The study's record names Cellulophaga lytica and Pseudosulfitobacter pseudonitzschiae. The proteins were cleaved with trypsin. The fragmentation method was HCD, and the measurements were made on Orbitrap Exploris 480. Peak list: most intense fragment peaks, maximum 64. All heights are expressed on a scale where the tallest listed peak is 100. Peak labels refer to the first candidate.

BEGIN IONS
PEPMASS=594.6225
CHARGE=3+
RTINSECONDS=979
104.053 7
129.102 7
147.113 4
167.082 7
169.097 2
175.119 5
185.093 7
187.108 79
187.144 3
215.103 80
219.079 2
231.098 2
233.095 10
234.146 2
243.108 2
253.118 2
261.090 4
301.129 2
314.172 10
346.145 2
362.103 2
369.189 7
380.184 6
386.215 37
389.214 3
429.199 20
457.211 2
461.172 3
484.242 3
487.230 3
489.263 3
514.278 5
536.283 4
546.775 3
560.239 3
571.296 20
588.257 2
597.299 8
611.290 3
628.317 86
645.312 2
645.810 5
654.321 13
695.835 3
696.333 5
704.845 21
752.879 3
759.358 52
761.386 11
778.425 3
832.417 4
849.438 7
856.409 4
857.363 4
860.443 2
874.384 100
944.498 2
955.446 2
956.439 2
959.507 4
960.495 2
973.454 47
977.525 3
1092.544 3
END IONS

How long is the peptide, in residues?
The peptide has 15 residues.

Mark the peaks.
147.113 -> y1 | 389.214 -> y3 | 536.283 -> y4 | 778.425 -> y6 | 977.525 -> y8 | 489.263 -> y8²⁺ | 1092.544 -> y9 | 546.775 -> y9²⁺ | 597.299 -> y10²⁺ | 654.321 -> y11²⁺ | 704.845 -> y12²⁺ | 761.386 -> y13²⁺ | 261.090 -> b2 | 129.102 -> y1-H2O | 960.495 -> y8-NH3 | 645.312 -> y11-H2O²⁺ | 645.810 -> y11-NH3²⁺ | 695.835 -> y12-H2O²⁺ | 696.333 -> y12-NH3²⁺ | 752.879 -> y13-NH3²⁺ | 457.211 -> b4-H2O | 233.095 -> a2 | 104.053 -> immonium M

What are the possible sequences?
EMLTNTDQANKFNQK 0.99
Looks chimeric with: DVVDMGGQPNR, 2+, precursor 594.28. Ions: 175.119 -> y1 | 215.103 -> b2 | 314.172 -> b3 | 386.215 -> y3 | 429.199 -> b4 | 560.239 -> b5 | 571.296 -> y5 | 628.317 -> y6 | 759.358 -> y7 | 874.384 -> y8 | 973.454 -> y9